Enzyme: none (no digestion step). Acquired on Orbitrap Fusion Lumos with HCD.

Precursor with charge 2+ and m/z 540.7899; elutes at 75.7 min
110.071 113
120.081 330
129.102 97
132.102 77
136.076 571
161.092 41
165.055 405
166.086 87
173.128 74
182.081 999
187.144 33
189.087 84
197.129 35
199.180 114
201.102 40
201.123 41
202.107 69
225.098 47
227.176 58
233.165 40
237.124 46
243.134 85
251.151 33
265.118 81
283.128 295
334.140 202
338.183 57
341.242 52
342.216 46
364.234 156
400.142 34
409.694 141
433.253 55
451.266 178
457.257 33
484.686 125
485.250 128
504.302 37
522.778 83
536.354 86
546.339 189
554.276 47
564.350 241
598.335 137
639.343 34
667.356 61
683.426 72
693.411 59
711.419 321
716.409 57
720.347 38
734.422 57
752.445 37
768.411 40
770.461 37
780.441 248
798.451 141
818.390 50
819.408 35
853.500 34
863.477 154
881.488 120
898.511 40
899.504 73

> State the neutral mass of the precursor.
1079.565 Da, which is the difference m/z − 1.00728 multiplied by 2.

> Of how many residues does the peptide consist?
It has 9 residues.

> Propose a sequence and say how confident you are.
{"ILHSLFSTY": "99%"}

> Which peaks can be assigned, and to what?
110.071 = imm(H) | 120.081 = imm(F) | 136.076 = imm(Y) | 161.092 = internal ST-CO | 173.128 = internal SL-CO | 182.081 = y1 | 189.087 = internal ST | 199.180 = a2 | 201.123 = internal SL | 225.098 = internal HS | 227.176 = b2 | 251.151 = internal LH | 265.118 = y2-H2O | 283.128 = y2 | 338.183 = internal LHS | 364.234 = b3 | 433.253 = b4-H2O | 451.266 = b4 | 485.250 = internal HSLF | 536.354 = a5 | 546.339 = b5-H2O | 564.350 = b5 | 683.426 = a6 | 693.411 = b6-H2O | 711.419 = b6 | 770.461 = a7 | 780.441 = b7-H2O | 798.451 = b7 | 881.488 = b8-H2O | 899.504 = b8

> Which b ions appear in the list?
b2, b3, b4, b5, b6, b7 and b8.

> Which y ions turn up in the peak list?
y1 and y2.

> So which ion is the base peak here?
The signal at m/z 182.081 is annotated y1: the last residue (Y), charge 1+.

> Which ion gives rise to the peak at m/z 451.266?
For m/z 451.266, the assignment is b4: the first 4 residues (ILHS), charge 1+.